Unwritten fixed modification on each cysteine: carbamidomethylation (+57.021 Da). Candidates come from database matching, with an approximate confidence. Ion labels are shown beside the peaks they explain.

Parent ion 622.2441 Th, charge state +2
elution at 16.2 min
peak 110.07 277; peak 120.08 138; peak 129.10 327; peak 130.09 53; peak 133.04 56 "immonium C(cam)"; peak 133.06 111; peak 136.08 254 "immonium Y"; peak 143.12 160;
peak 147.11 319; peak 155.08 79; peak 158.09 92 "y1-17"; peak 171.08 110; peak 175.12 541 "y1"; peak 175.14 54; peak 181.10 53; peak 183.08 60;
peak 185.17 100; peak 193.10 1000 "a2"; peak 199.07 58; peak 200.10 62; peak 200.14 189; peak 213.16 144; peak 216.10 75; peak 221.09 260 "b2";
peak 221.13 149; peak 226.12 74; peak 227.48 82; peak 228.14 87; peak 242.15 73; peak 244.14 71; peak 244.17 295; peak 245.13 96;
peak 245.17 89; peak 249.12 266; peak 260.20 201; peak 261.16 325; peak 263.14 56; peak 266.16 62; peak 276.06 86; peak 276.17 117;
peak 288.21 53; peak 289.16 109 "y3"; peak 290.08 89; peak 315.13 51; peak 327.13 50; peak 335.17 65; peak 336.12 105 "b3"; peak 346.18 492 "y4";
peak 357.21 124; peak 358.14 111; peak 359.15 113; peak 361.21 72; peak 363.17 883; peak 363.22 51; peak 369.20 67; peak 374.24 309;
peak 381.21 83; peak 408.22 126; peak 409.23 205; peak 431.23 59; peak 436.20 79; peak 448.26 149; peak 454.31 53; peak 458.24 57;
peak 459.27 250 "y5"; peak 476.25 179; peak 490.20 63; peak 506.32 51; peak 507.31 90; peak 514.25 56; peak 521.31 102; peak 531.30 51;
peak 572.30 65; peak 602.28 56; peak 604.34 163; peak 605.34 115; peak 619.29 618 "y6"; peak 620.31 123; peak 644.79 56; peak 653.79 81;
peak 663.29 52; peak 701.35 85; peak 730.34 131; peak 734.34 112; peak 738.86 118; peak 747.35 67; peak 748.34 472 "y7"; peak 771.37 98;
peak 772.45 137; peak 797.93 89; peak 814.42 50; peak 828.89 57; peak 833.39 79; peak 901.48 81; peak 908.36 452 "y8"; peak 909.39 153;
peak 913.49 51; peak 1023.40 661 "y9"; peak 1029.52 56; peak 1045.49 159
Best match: GYDCECLGGGR
How sure: near certain
Calculated mass: 1242.4758 Da | Explained intensity: 35% | Cleavages seen: 8 of 10 | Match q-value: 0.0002 | Residues the ladder does not order: G1-Y2

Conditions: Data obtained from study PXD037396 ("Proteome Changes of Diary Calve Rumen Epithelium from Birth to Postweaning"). Species sampled: Bos taurus. Conditions of this sample: strain: Holstein; material: rumen epithelium. Digestion of the proteins employed trypsin. Fragmentation: HCD; instrument: Q Exactive HF.